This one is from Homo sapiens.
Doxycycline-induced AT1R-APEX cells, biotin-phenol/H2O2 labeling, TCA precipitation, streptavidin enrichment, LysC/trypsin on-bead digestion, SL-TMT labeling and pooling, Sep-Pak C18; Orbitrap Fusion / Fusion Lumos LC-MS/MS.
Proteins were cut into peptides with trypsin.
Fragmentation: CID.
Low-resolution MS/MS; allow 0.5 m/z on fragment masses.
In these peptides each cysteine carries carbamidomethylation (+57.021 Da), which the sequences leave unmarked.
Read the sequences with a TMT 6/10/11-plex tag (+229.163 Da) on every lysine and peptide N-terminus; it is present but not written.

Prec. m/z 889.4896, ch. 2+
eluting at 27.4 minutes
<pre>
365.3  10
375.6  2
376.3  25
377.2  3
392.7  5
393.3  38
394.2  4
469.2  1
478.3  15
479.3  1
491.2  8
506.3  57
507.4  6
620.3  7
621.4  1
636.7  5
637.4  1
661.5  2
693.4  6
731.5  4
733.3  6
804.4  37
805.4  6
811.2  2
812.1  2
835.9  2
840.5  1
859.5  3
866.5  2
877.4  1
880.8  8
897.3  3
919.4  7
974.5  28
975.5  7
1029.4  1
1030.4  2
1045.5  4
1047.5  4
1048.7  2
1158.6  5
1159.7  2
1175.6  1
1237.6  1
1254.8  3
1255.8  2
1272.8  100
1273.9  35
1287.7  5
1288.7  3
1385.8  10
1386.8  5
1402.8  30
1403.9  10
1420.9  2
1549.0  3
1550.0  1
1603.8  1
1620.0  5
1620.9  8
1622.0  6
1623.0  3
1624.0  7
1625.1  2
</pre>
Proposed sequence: YIPQQDALEDK - 99%
Calculated mass: 1776.9664 Da
Error: -1.0 ppm
Backbone bonds with an ion: 9 of 10
Source protein: FERM, ARHGEF and pleckstrin domain-containing protein 1 (FARP1, Q9Y4F1)
Location: 185-195
Protein's organism: Homo sapiens
Neutral mass: 1776.965 Da
Order not shown by the fragments: P3-Q4
Fragment annotation:
365.3  a_1
376.3  y_1
377.2  y_1+i
393.3  b_1
394.2  b_1+i
478.3  a_2
491.2  y_2
506.3  b_2
507.4  b_2+i
620.3  y_3
621.4  y_3+i
636.7  y_9^2
693.4  y_10^2
731.5  b_4
733.3  y_4
804.4  y_5
805.4  y_5+i
859.5  b_5
880.8  precursor-H2O^2
919.4  y_6
974.5  b_6
975.5  b_6+i
1030.4  y_7-NH3
1045.5  b_7
1047.5  y_7
1254.8  y_9-H2O
1255.8  y_9-H2O+i
1272.8  y_9
1273.9  y_9+i
1287.7  b_9
1288.7  b_9+i
1385.8  y_10
1386.8  y_10+i
1402.8  b_10
1403.9  b_10+i